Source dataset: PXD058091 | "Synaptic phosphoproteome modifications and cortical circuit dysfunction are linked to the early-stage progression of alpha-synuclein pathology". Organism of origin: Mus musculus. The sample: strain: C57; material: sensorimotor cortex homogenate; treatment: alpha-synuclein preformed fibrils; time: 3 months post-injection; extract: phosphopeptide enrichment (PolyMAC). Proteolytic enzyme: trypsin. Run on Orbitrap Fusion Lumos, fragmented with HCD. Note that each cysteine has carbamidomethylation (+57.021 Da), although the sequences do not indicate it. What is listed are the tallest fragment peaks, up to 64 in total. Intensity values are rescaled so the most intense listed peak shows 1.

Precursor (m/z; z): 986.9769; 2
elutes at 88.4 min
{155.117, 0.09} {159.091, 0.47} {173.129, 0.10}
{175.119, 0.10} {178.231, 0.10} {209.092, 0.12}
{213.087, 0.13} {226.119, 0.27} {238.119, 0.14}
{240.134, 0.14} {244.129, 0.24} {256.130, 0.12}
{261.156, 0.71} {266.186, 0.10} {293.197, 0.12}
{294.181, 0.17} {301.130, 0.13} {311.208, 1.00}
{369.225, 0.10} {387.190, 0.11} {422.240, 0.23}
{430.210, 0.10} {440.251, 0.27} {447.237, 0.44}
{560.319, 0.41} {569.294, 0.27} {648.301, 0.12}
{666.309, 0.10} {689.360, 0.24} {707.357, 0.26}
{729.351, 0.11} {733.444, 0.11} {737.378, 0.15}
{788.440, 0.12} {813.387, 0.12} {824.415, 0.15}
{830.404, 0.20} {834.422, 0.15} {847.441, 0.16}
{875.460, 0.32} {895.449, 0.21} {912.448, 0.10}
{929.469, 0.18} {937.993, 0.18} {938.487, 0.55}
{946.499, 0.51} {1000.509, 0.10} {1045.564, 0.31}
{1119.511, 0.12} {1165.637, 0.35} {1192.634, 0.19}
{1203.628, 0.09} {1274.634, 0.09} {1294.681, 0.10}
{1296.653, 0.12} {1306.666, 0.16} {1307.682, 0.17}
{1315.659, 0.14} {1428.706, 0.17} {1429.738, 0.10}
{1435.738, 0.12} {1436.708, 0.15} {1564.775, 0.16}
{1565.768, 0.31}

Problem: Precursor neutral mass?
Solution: Multiplying (m/z − 1.00728) by 2 gives a neutral mass of 1971.939 Da.

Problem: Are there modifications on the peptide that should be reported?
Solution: Yes, the peptide carries phosphorylation on S1.

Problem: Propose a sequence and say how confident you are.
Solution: S[Phospho]LKEENFVASVELWNK (confidence 0.99)

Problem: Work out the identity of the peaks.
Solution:
159.091,imm W
244.129,y2-NH3
261.156,y2
301.130,internal WN
311.208,b3-H3PO4
387.190,internal KEE
430.210,y3-NH3
440.251,b4-H3PO4
447.237,y3
560.319,y4
569.294,b5-H3PO4
689.360,y5
788.440,y6
830.404,b7-H3PO4
875.460,y7
929.469,b8-H3PO4
937.993,p-H3PO4++
946.499,y8
1000.509,b9-H3PO4
1045.564,y9
1192.634,y10
1306.666,y11
1315.659,b12-H3PO4
1435.738,y12
1564.775,y13

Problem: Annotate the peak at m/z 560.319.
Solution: It is y4 at m/z 560.319: the last 4 residues (LWNK), charge 1+.

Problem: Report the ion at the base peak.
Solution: The signal at m/z 311.208 corresponds to b3-H3PO4, namely the first 3 residues (SLK), charge 1+ after loss of phosphoric acid.

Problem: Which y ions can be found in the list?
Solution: y2, y3, y4, y5, y6, y7, y8, y9, y10, y11, y12 and y13.